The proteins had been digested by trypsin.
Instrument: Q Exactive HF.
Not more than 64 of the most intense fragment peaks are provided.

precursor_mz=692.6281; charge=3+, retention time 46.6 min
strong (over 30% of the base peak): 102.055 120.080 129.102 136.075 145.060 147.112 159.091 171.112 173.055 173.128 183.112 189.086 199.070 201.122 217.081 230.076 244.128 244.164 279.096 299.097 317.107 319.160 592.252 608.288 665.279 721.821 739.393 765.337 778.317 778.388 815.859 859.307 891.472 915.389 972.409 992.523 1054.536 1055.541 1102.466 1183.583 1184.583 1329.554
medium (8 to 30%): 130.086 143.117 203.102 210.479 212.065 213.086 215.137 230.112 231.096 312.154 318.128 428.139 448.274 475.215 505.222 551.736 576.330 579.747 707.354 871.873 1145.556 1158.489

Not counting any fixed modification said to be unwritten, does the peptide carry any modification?
No, there is none to report.

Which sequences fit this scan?
DGGSETSLGNWGHWSGEGDK (prob. 0.99)

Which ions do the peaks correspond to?
Imm-E (102.055), y1-H2O (129.102), y1-NH3 (130.086), int(LG-CO) (143.117), a2 (145.060), y1 (147.112), Imm-W (159.091), int(LG) (171.112), b2 (173.055), int(SL-CO) (173.128), int(SL-H2O) (183.112), int(TS) (189.086), int(SE-H2O) (199.070), int(SL) (201.122), int(ET-CO) (203.102), b3-H2O (212.065), int(ET-H2O) (213.086), int(SE) (217.081), b3 (230.076), int(ET) (231.096), y2-H2O (244.128), b4-H2O (299.097), b4 (317.107), int(SET) (318.128), y3 (319.160), b5-H2O (428.139), y5 (505.222), y10²⁺ (579.747), y6 (592.252), y12²⁺ (665.279), y13²⁺ (721.821), y14²⁺ (765.337), y15²⁺ (815.859), y16-NH3²⁺ (871.873), y8 (915.389), y9 (972.409), y10 (1158.489), y12 (1329.554)